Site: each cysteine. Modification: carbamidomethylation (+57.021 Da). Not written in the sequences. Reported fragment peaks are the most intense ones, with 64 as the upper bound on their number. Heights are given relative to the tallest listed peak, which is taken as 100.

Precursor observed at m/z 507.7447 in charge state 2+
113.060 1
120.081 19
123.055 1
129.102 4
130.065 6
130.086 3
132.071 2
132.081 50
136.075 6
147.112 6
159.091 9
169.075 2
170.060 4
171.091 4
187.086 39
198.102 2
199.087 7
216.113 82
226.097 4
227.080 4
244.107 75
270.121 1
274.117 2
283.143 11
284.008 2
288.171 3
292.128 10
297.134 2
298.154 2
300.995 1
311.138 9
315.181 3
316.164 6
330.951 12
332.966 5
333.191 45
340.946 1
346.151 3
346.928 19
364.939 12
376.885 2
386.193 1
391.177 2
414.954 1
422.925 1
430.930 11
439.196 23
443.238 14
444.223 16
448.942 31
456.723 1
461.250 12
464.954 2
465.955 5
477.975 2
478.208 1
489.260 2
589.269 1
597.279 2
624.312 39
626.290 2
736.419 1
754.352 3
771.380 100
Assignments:
y5: 771.380
a2: 216.113
b2: 244.107
y2: 333.191
y4: 624.312
internal-FYQ: 439.196
immonium F: 120.081
y3-NH3: 444.223
y3-H2O: 443.238
y3: 461.250
internal-FY-CO: 283.143
internal-YQ: 292.128
internal-FY: 311.138
immonium W: 159.091
immonium Y: 136.075
y1: 147.112
y2-NH3: 316.164
y1-H2O: 129.102
b2-H2O: 226.097
y5-NH3: 754.352
y2-H2O: 315.181
y1-NH3: 130.086
b3: 391.177
internal-YQW: 478.208
y5^2: 386.193
Interpretation: GWFYQWK
Probability: 99%
PTMs: none
Monoisotopic mass: 1013.4759 Da
Share of listed intensity explained: 67%
Taxon: Homo sapiens

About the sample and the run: Organism: Homo sapiens. Cleaved with trypsin. Fragmentation was done with HCD.